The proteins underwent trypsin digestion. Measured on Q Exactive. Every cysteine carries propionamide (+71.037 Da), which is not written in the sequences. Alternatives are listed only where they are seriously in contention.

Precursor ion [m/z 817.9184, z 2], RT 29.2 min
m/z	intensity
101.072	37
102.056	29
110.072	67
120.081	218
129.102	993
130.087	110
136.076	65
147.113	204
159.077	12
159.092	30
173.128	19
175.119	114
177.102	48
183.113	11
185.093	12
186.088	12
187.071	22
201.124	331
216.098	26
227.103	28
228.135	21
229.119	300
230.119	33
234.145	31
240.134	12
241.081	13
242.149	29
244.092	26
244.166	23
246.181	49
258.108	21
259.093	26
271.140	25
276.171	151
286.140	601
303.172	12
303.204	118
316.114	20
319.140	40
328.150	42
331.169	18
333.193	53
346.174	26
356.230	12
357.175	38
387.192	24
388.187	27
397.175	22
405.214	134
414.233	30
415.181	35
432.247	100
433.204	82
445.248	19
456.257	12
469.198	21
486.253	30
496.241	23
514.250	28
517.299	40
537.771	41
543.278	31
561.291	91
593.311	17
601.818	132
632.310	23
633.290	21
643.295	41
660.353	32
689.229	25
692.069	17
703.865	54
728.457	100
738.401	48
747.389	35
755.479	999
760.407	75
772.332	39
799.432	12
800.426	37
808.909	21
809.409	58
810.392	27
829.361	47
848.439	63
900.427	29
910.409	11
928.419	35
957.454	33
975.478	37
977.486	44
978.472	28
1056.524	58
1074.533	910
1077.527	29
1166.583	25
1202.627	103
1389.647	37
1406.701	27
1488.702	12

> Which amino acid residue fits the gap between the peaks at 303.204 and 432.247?
Gap of 129.043 observed, consistent with residue mass 129.043 for glutamate (E).

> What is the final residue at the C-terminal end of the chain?
K (lysine).

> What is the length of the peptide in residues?
15 residues.

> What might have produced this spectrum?
DIGFKPETSVEEGVK
Assignment confidence: 99%

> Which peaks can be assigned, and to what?
147.11 (y1); 246.18 (y2); 303.20 (y3); 432.25 (y4); 561.29 (y5); 660.35 (y6); 747.39 (y7); 848.44 (y8); 977.49 (y9); 1202.63 (y11); 601.82 (y11++); 1406.70 (y13); 703.87 (y13++); 760.41 (y14++); 229.12 (b2); 286.14 (b3); 433.20 (b4); 975.48 (b9); 1074.53 (b10); 537.77 (b10++); 1389.65 (b13); 1488.70 (b14); 129.10 (y1-H2O); 130.09 (y1-NH3); 414.23 (y4-H2O); 543.28 (y5-H2O); 593.31 (y11-NH3++); 957.45 (b9-H2O); 1056.52 (b10-H2O); 201.12 (a2); 405.21 (a4); 808.91 (parent-H2O++); 809.41 (parent-NH3++); 159.08 (internal EG-CO); 187.07 (internal EG); 227.10 (internal PE); 241.08 (internal EE-H2O); 259.09 (internal EE); 276.17 (internal FK); 316.11 (internal EEG); 328.15 (internal PET); 333.19 (internal GFK); 415.18 (internal PETS); 514.25 (internal PETSV); 643.30 (internal PETSVE); 102.06 (E immonium); 120.08 (F immonium)

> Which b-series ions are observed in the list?
b2, b3, b4, b9, b10, b13 and b14.

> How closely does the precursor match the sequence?
Calculated m/z: 817.9172; error: +1.4 ppm.

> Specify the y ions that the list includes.
y1, y2, y3, y4, y5, y6, y7, y8, y9, y11, y13 and y14.